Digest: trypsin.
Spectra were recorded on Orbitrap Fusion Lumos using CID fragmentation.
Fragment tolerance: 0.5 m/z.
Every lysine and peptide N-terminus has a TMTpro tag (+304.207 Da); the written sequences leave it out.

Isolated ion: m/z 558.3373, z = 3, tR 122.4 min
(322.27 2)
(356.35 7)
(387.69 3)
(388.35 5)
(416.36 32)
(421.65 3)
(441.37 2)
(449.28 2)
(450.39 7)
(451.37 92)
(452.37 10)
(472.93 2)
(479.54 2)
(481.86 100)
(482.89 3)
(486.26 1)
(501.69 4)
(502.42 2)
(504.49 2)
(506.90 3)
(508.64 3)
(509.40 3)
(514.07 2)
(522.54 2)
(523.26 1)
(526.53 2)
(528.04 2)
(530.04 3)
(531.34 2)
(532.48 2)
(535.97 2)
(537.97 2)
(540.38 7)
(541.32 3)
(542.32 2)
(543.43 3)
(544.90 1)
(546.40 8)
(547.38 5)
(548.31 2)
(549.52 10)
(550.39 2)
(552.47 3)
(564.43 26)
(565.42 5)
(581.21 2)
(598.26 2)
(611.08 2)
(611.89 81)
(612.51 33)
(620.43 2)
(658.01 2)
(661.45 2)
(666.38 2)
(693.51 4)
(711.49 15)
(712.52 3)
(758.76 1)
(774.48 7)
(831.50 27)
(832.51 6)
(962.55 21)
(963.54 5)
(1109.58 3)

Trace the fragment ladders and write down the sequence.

From precursor m/z 558.3373 and charge 3+, the neutral mass comes to 1671.990 Da.

y series, reading in from the C-terminus, initial value water plus a proton (19.018):
y1 451.37: +432.35 = K(+304.21)
y2 564.43: +113.06 = L/I
y3 711.49: +147.06 = F
Subtract the last y ion from the whole peptide (MH+): 961.51 = an unread stretch

From a start of one proton (1.007), the b ions read from the N-terminal end:
b 661.45: +660.44 = an unread stretch
b 774.48: +113.03 = L/I
b 831.50: +57.02 = G
b 962.55: +131.05 = M
b 1109.58: +147.03 = F
Mass difference, last b ion to MH+ minus H2O: 545.41 = a mass that would fit K(+304.21) + L/I

These singly charged ions give only part of the sequence: <gap 660.44>LGMFLK. I and L are not distinguished.

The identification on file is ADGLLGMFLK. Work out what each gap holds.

Gap 660.44 -> [TMTpro]-ADGL (660.377)
Its calculated mass is 1671.988 Da, and the precursor gives 1671.990.

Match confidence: 0.99
Fragment assignments: y3++ = 356.35, b6++ = 416.36, y5++ = 450.39, y1+ = 451.37, y1+ 13C = 452.37, b7++ = 481.86, y6++ = 506.90, y2-H2O+ or b8-H2O++ = 546.40, y2+ = 564.43, y2+ 13C = 565.42, b9++ = 611.89, b4+ = 661.45, y3-H2O+ = 693.51, y3+ = 711.49, y3+ 13C = 712.52, b5+ = 774.48, b6+ = 831.50, b6+ 13C = 832.51, b7+ = 962.55, b7+ 13C = 963.54, b8+ = 1109.58